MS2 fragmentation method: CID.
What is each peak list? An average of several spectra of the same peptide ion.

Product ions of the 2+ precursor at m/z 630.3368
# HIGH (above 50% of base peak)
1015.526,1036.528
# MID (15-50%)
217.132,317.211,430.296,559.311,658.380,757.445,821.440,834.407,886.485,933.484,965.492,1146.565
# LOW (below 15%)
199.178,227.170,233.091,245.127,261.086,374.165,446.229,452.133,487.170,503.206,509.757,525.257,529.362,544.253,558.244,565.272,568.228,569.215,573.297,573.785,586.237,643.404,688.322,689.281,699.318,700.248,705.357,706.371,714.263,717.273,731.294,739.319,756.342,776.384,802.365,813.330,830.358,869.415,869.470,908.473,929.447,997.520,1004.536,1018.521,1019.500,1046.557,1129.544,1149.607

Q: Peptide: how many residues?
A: Residue count: 11.

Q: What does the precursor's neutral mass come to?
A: Evaluating 2 × (m/z − 1.00728) gives 1258.659 Da.

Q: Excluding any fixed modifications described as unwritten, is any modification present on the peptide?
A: Nope.

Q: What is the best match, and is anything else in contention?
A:
  IMEENNVIGLK: very strong

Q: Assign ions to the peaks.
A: y3 = 317.211, y4 = 430.296, y5 = 529.362, y6 = 643.404, y7 = 757.445, y8 = 886.485, y9 = 1015.526, y10 = 1146.565, y10++ = 573.785, b2 = 245.127, b3 = 374.165, b4 = 503.206, b6 = 731.294, b7 = 830.358, y9-H2O = 997.520, y10-NH3 = 1129.544, y10-NH3++ = 565.272, b6-NH3 = 714.263, b7-NH3 = 813.330, a2 = 217.132, a7 = 802.365, ME-CO internal = 233.091, ME internal = 261.086, EENN internal = 487.170

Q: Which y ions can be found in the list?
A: y3, y4, y5, y6, y7, y8, y9 and y10.

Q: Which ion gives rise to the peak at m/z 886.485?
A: The peak at m/z 886.485 belongs to y8, i.e. the last 8 residues (ENNVIGLK), charge 1+.

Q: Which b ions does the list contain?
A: b2, b3, b4, b6 and b7.